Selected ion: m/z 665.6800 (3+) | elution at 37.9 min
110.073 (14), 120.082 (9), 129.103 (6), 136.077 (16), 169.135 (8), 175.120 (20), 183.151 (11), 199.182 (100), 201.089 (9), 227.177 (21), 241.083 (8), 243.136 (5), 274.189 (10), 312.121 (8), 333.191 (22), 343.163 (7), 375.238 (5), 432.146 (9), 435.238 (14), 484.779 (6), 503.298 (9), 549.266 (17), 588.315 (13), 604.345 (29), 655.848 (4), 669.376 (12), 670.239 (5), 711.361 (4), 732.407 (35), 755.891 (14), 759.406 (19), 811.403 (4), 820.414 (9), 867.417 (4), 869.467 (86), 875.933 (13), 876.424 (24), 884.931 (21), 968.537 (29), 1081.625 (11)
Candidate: IIEEAENDLVHQTQSLR - 0.99
Calculated monoisotopic mass: 1994.0069 Da
Error: +5.7 ppm
Species: Homo sapiens
Order taken from the database: A5-E6, N7-D8, S15-L16
Matched peaks:
  199.182 a(2)
  869.467 y(7)
  732.407 y(6)
  968.537 y(8)
  604.345 y(5)
  876.424 y(15)-17(2+)
  227.177 b(2)
  884.931 y(15)(2+)
  175.120 y(1)
  110.073 H immonium
  435.238 y(7)(2+)
  755.891 y(13)(2+)
  875.933 y(15)-18(2+)
  1081.625 y(9)
  201.089 internal EA
  820.414 y(14)(2+)
  503.298 y(4)
  343.163 internal NDL
  375.238 y(3)
  243.136 internal IE
  811.403 y(14)-18(2+)
  711.361 y(12)-18(2+)
  655.848 y(11)(2+)

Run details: The sample comes from Homo sapiens. The sample was digested using trypsin. Fragmentation technique: HCD.